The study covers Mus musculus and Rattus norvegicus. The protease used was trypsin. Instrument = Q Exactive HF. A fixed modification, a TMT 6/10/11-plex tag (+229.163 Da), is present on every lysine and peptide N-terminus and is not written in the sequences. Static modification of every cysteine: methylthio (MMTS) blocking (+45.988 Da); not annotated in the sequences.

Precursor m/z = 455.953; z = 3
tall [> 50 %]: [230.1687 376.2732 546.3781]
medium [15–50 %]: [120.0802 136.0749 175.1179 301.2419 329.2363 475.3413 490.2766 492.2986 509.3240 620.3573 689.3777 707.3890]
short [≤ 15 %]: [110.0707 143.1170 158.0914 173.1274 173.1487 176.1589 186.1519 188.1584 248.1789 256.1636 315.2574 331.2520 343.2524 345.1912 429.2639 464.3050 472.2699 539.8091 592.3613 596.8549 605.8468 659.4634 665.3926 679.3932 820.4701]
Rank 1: VYQSLAVK
Chance of being right: 99%
Modified residues: only the fixed ones
Chemical formula: C58[13C]8H110N12[15N]2O16
Theoretical neutral mass: 1364.8433 Da
Share of listed intensity explained: 74%
Bond coverage: 7 of 7
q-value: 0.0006
Order not fixed by the main ion series: none
Identified fragments:
136.0749 imm. Y
230.1687 intact tag
301.2419 a1
329.2363 b1
376.2732 y1
429.2639 y6-NH3^2
464.3050 a2
475.3413 y2
492.2986 b2
546.3781 y3
592.3613 a3
620.3573 b3
659.4634 y4
679.3932 a4
689.3777 b4-H2O
707.3890 b4
820.4701 b5